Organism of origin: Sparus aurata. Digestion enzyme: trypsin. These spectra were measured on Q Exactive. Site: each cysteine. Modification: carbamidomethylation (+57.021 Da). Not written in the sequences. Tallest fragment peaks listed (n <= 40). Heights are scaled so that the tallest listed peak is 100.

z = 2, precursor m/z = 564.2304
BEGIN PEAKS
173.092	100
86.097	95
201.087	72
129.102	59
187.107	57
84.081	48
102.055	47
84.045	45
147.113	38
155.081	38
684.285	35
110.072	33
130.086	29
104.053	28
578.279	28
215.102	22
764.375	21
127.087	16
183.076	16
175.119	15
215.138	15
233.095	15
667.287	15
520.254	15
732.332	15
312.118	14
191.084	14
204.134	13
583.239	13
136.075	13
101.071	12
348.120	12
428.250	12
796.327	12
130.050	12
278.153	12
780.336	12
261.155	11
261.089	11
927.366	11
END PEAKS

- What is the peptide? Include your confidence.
  AEMEM[+15.9949]NQMK
Match confidence: very likely
Could also be: AEM[+15.9949]EMNQMK, long shot

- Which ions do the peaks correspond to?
  147.113 is y1 | 278.153 is y2 | 520.254 is y4 | 667.287 is y5 | 796.327 is y6 | 927.366 is y7 | 201.087 is b2 | 129.102 is y1-H2O | 130.086 is y1-NH3 | 732.332 is y6-CH4SO | 183.076 is b2-H2O | 173.092 is a2 | 84.045 is imm E-H2O | 84.081 is imm K-NH3 | 101.071 is imm Q | 102.055 is imm E | 104.053 is imm M

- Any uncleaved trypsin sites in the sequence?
  No missed sites.

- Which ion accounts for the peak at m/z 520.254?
  The peak at m/z 520.254 comes from y4, that is, the last 4 residues (NQMK), charge 1+.

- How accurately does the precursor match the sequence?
  Since the calculated m/z is 564.2301, the error works out to +0.5 ppm.